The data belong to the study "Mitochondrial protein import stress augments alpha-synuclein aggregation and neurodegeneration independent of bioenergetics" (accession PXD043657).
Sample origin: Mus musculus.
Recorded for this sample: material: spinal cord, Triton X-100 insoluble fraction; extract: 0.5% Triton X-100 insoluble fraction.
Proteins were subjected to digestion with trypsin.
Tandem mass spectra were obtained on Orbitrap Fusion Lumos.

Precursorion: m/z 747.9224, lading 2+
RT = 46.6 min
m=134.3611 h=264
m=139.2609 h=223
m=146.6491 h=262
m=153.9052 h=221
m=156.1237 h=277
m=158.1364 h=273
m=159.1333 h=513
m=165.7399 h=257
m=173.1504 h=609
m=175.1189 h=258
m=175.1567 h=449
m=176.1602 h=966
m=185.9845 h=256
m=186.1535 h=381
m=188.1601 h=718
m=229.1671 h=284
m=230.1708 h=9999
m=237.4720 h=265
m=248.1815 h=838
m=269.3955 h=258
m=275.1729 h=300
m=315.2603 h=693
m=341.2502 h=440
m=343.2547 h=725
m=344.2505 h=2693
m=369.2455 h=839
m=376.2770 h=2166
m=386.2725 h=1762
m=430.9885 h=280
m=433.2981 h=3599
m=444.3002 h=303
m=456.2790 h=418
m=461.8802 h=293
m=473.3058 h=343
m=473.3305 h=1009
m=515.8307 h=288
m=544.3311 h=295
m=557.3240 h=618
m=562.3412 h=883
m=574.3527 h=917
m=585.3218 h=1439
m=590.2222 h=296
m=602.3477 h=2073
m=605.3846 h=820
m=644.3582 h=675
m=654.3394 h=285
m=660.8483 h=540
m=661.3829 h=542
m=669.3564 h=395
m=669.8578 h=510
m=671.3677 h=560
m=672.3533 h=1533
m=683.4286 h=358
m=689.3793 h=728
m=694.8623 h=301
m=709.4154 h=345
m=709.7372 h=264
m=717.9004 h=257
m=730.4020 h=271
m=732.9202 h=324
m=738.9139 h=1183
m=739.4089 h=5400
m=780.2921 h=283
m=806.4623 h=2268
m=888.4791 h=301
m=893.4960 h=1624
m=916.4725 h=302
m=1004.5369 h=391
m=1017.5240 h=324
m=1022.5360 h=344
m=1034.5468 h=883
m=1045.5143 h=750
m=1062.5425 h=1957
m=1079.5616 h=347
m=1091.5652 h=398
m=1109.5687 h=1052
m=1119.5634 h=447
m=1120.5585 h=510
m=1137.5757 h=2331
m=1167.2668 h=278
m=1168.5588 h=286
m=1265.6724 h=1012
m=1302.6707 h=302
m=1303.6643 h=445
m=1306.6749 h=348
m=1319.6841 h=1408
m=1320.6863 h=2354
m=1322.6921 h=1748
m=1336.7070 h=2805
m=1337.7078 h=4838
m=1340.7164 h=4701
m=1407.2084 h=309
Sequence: (tmt)-RSESPFEGK(tmt)
Chance of being right: 0.99
Calculated mass: 1493.8244 Da | Matched intensity: 50% | Cleavages seen: 8 of 8 | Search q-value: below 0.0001 | From protein: Microtubule-associated protein 1B (Map1b, P14873) | Protein positions: 1419-1427 | Species: Mus musculus | Order not shown by the fragments: none
Peak identities: tag ion (230.1708), y1 (376.2770), b1 (386.2725), y2 (433.2981), b2-NH3 (456.2790), b2 (473.3058), y3-H2O (544.3311), y3 (562.3412), a3 (574.3527), b3-NH3 (585.3218), b3 (602.3477), a4 (661.3829), b4-H2O (671.3677), b4-NH3 (672.3533), b4 (689.3793), y4 (709.4154), prec-H2O^2 (738.9139), prec-NH3^2 (739.4089), y5 (806.4623), y6 (893.4960), b6-NH3 (916.4725), y7-H2O (1004.5369), y7 (1022.5360), a7 (1034.5468), b7-NH3 (1045.5143), b7 (1062.5425), y8-H2O (1091.5652), y8 (1109.5687), b8 (1119.5634), b8 isotope (1120.5585)